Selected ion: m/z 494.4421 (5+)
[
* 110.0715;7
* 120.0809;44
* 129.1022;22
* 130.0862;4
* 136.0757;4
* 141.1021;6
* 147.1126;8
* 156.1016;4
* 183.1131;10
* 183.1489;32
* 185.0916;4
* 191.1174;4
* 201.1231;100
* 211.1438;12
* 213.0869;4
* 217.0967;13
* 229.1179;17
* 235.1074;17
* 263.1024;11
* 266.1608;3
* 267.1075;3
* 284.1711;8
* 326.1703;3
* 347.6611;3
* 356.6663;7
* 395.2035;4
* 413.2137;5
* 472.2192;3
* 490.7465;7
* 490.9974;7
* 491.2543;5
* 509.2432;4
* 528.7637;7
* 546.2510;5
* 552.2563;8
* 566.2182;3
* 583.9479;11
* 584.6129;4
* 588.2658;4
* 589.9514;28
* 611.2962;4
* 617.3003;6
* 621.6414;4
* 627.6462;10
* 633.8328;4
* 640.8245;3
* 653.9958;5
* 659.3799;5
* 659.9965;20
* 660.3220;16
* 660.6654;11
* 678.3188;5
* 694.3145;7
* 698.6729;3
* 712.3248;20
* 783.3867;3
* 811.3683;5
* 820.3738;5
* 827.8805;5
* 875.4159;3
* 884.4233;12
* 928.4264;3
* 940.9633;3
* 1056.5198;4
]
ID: DLFDPIIEDRHGGYKPSDEHK (prob. 99%)
Modifications: none | Molecular formula: C109H162N30O36 | Precursor mass error: -1.1 ppm | Backbone bonds with an ion: 10 of 20 | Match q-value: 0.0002 | Taxon: Homo sapiens | Order not fixed by the main ion series: D1-L2, F3-D4, D9-K15, P16-D18
Annotation: 201.1231 is a2, 120.0809 is imm(F), 183.1489 is internal PI-CO, 589.9514 is y15^3+, 129.1022 is y1-H2O, 659.9965 is y17^3+, 712.3248 is y6, 229.1179 is b2, 235.1074 is internal FD-CO, 884.4233 is y15^2+, 211.1438 is internal PI, 263.1024 is internal FD, 627.6462 is y16^3+, 284.1711 is y2, 147.1126 is y1, 552.2563 is y14^3+, 356.6663 is y6^2+, 110.0715 is imm(H), 694.3145 is y6-H2O, 827.8805 is y14^2+, 413.2137 is y3, 130.0862 is y1-NH3, 588.2658 is b5, 213.0869 is internal DP, 136.0757 is imm(Y), 509.2432 is y13^3+, 185.0916 is internal PS, 395.2035 is y3-H2O, 347.6611 is y6-H2O^2+, 326.1703 is internal DPI, 566.2182 is internal PSDEH, 266.1608 is y2-H2O, 875.4159 is y15-H2O^2+, 940.9633 is y16^2+, 267.1075 is internal EH

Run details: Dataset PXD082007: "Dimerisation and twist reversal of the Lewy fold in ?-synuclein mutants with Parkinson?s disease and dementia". The analysed material came from Homo sapiens. Experimental condition: material: brain; extract: sarkosyl-insoluble fraction; method: label-free LC-MS/MS, Q Exactive Plus. Protease for the digest: trypsin. Fragmentation used: HCD.